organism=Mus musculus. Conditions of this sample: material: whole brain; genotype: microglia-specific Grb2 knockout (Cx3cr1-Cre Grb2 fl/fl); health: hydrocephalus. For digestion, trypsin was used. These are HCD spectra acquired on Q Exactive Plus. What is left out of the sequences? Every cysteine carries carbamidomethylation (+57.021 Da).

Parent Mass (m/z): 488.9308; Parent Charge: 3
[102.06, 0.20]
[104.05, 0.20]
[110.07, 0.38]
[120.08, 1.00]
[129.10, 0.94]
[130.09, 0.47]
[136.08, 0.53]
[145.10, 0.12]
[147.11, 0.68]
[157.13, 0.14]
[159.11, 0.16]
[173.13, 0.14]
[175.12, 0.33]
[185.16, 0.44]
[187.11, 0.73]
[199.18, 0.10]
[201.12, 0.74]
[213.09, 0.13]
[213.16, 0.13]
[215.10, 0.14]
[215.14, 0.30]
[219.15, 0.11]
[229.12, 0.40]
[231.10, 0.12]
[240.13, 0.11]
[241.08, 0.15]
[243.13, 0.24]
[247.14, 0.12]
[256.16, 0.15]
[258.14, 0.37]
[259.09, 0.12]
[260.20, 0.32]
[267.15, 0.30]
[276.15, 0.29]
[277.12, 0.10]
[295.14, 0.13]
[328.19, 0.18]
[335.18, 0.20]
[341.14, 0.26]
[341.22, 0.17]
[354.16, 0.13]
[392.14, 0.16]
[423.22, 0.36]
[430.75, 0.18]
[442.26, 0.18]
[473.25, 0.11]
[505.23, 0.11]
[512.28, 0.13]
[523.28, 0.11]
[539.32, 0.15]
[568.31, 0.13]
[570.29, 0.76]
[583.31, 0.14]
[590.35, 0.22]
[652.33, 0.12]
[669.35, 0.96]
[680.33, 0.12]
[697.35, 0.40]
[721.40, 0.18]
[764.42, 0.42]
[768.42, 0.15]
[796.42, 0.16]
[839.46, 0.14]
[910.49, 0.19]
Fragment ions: y1 (147.11), y2 (276.15), y3 (423.22), y4 (570.29), y6 (768.42), b2 (229.12), b5 (583.31), b6 (697.35), b7 (796.42), y1-H2O (129.10), y1-NH3 (130.09), y2-H2O (258.14), y5-NH3 (652.33), b6-NH3 (680.33), a2 (201.12), internal-VF-CO (219.15), internal-VF (247.14), internal-FF-CO (267.15), internal-FE (277.12), internal-FF (295.14), internal-PEN (341.14), imm. E (102.06), imm. F (120.08)
First choice: DLKPENVVFFEK
Estimated probability: 99%
PTMs: none; Chemical formula: C69H105N15O20; Monoisotopic mass: 1463.7660 Da; Mass error: +3.1 ppm; Intensity explained: 47%; Protein match: SNF-related serine/threonine-protein kinase (Snrk, Q8VDU5); Neutral mass: 1463.771 Da